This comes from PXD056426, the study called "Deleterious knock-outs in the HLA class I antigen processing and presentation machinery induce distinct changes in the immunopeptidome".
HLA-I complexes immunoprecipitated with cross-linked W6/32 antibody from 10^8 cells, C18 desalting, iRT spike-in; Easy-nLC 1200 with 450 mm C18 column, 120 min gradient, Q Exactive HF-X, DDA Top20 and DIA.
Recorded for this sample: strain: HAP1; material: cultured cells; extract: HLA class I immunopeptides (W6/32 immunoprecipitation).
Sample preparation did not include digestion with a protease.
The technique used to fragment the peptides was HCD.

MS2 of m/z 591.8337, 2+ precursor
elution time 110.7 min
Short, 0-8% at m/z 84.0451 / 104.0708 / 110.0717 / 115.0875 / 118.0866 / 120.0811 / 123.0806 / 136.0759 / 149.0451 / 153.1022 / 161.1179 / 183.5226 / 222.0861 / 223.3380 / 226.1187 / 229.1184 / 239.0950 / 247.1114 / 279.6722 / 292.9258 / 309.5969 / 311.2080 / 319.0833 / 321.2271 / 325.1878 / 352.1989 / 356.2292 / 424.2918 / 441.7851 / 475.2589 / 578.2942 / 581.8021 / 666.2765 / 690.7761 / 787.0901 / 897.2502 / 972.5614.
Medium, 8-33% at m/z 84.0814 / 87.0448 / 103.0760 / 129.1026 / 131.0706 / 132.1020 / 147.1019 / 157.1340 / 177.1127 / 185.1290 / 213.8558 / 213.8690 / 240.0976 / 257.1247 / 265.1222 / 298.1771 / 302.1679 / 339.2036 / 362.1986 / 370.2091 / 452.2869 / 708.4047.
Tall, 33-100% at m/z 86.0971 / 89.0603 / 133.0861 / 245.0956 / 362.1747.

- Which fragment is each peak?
  y3 = 362.1747 | Imm-L/I = 86.0971 | y2 = 265.1222 | QLP internal = 339.2036 | b2-NH3 = 240.0976 | y3-CH4SO = 298.1771 | PAGIL internal = 452.2869 | b3 = 370.2091 | b2 = 257.1247 | b7 = 708.4047 | y1 = 118.0866 | y4 = 475.2589 | b6-NH3 = 578.2942 | b3-H2O = 352.1989 | PAG internal = 226.1187 | y2-H2O = 247.1114 | Imm-Q-NH3 = 84.0451

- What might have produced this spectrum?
    QQLPAGILPM[Oxidation]V: secure

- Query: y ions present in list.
  y1, y2, y3 and y4.

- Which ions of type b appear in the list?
  b2, b3 and b7.

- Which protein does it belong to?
  Double-stranded RNA-binding protein Staufen homolog 1 (STAU1, O95793), residues 411 to 421.